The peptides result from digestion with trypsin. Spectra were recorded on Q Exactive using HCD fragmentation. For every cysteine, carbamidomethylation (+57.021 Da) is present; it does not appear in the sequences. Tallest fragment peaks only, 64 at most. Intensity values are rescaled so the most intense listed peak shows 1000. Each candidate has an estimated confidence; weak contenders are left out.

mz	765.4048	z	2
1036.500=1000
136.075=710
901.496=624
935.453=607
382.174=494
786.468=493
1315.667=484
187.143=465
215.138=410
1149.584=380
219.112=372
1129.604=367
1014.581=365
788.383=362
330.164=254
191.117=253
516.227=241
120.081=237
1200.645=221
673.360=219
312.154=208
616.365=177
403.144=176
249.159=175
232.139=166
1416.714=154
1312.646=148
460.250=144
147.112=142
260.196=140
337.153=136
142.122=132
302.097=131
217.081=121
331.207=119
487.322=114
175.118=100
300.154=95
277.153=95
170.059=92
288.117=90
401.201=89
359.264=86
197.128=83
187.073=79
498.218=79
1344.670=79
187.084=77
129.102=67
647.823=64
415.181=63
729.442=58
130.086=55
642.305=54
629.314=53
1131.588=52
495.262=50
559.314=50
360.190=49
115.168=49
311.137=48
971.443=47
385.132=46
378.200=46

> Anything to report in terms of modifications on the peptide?
Nope.

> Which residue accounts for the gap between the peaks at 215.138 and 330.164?
Observed 115.026, residue mass 115.027, matched to aspartate (D).

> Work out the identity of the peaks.
129.102 y1-H2O, 130.086 y1-NH3, 147.112 y1, 187.143 a2, 197.128 b2-H2O, 215.138 b2, 217.081 int. TD, 260.196 y2, 288.117 int. TDA, 300.154 int. ADL, 302.097 int. DAD, 312.154 b3-H2O, 330.164 b3, 359.264 y3, 401.201 b4, 403.144 int. TDAD, 415.181 int. DADL, 487.322 y4, 498.218 b5-H2O, 516.227 b5, 616.365 y5, 629.314 b6, 729.442 y6, 786.468 y7, 901.496 y8, 1014.581 y9, 1129.604 y10, 1200.645 y11, 1315.667 y12, 1416.714 y13

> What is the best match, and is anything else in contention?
{"ITDADLDGLEQVLK": "99%"}
Probable co-eluting peptide: AFYLTFDNVEVGR, charge 2, m/z 765.88; its peaks: 175.118 y1, 219.112 b2, 232.139 y2, 331.207 y3, 382.174 b3, 460.250 y4, 559.314 y5, 673.360 y6, 788.383 y7, 935.453 y8, 1036.500 y9, 1149.584 y10, 1312.646 y11